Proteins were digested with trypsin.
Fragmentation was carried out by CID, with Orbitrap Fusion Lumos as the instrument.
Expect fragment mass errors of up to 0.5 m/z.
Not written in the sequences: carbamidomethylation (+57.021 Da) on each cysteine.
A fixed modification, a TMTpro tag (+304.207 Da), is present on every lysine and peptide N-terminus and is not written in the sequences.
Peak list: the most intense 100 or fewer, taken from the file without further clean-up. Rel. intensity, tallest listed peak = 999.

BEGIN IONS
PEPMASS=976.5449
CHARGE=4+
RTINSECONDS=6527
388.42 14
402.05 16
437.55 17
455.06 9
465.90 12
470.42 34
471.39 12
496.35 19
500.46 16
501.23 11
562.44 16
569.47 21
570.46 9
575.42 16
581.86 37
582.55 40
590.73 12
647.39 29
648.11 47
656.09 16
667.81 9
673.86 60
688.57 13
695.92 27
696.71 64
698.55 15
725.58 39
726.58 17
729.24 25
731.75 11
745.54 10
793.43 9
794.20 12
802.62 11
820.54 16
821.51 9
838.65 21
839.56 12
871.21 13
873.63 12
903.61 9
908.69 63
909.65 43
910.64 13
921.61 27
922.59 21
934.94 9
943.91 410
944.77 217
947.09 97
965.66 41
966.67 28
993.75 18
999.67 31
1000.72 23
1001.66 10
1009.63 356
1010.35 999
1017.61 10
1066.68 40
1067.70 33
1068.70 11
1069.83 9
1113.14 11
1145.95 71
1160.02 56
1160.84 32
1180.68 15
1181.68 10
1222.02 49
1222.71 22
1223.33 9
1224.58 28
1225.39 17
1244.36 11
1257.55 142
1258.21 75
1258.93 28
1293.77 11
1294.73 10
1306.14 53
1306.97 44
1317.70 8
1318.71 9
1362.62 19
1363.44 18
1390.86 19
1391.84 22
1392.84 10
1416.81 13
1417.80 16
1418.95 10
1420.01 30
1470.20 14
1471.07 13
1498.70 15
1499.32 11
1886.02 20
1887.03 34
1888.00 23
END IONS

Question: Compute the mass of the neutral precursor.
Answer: Result 3902.150 Da; calc: (m/z − 1.00728) × 4.

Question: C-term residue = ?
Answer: Arginine (R).

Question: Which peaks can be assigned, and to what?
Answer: y4+ = 470.42 | y5+ = 569.47 | y8+ = 908.69 | y9+ = 965.66 | y10+ = 1066.68 | y13++ = 695.92 | y18++ = 943.91 | y19++ = 1160.02 | y20++ = 1224.58 | b14++ = 1009.63 | b18++ = 1222.02 | b19++ = 1257.55 | b9-H2O+ = 999.67 | y4+ 13C = 471.39 | y5+ 13C = 570.46 | y8+ 13C = 909.65 | y9+ 13C = 966.67 | b9-H2O+ 13C = 1000.72 | y10+ 13C = 1067.70

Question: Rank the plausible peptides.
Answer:
1. GVNIGGAGSYIYEKPPTEAPQVTGPIEVPVVR (prob. 99%)

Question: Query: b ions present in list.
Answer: b14, b18 and b19.

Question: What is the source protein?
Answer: Cysteine-rich protein 2 (Crip2, P36201), residues 66 to 97 (shared; other genes: 1).